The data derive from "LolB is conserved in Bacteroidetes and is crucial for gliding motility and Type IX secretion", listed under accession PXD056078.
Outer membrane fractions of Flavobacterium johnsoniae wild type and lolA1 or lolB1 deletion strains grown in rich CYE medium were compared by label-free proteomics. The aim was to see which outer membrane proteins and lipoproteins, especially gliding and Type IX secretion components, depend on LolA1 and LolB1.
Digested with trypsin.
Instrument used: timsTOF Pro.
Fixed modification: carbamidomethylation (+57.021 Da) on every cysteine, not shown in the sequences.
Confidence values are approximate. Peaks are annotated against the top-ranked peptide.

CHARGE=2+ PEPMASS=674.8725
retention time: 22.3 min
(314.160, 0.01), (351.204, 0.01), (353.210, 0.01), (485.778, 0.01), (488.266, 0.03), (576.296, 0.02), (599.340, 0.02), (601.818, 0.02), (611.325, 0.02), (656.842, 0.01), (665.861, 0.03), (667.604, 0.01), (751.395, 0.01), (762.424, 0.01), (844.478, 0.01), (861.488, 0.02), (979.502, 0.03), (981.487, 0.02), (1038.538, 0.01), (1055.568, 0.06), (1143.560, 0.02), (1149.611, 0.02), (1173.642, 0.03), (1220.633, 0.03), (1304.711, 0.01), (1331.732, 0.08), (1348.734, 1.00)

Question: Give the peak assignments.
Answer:
y(3): 351.204
y(4): 488.266
b(12)^2+: 601.818
prec-H2O^2+: 665.861
b(8): 762.424
b(9): 861.488
y(9): 979.502
b(11)-NH3: 1038.538
b(11): 1055.568
y(11): 1149.611
y(12): 1220.633
prec: 1348.734

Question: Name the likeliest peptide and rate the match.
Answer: KAGLGTAYVHGFK - high

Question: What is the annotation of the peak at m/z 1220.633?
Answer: m/z: 1220.633 | Ion: y(12) | Description: the last 12 residues (AGLGTAYVHGFK), charge 1+

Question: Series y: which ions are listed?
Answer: y3, y4, y9, y11 and y12.